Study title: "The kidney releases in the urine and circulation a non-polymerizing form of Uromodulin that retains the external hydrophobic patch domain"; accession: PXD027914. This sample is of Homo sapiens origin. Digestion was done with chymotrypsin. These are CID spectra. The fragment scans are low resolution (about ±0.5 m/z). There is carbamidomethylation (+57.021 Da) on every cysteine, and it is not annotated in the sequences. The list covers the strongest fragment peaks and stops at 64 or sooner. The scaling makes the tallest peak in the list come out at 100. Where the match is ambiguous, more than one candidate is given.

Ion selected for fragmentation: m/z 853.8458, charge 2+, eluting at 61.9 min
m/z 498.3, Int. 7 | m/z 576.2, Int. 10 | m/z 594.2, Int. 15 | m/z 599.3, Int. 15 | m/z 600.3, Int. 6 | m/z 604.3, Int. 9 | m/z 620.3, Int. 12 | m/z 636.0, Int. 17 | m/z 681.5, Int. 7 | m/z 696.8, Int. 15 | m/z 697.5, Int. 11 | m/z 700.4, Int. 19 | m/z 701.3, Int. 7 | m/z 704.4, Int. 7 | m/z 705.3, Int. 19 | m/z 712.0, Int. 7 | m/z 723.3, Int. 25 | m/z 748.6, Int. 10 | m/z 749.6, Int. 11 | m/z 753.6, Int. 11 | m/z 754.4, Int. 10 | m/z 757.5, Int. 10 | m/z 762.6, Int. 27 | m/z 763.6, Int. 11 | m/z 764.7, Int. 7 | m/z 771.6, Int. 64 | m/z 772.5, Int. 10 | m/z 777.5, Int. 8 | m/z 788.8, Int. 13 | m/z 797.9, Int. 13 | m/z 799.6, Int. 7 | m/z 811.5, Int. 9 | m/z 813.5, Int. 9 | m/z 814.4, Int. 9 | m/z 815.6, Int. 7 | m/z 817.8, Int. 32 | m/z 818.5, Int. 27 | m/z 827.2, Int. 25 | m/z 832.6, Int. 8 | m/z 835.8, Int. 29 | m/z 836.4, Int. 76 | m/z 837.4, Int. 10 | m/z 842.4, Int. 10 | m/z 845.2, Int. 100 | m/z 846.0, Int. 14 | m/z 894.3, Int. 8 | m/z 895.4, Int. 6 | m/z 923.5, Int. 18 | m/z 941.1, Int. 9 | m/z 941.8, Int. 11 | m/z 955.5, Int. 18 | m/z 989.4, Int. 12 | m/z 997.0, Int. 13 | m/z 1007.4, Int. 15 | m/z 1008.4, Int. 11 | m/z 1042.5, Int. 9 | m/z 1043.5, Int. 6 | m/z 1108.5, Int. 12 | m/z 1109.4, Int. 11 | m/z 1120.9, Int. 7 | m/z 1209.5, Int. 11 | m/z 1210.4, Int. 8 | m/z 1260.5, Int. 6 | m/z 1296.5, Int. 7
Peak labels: 498.3 (y5), 599.3 (y6 +T), 700.4 (y7 +T), 813.5 (y8 +L), 1042.5 (y11 +GGN(+0.98)), 894.3 (b10), 1007.4 (b11 +L), 1108.5 (b12 +T), 1209.5 (b13 +T), 1296.5 (b14 +S), 704.4 (b8-H2O), 989.4 (b11-H2O), 845.2 (prec-H2O 2+), 600.3 (y6 M+1), 701.3 (y7 M+1), 1008.4 (b11 M+1), 1043.5 (y11 M+1), 1210.4 (b13 M+1)
Candidates, best first:
1. DGSSTGCGGN(+0.98)LTTSSGTF, 0.75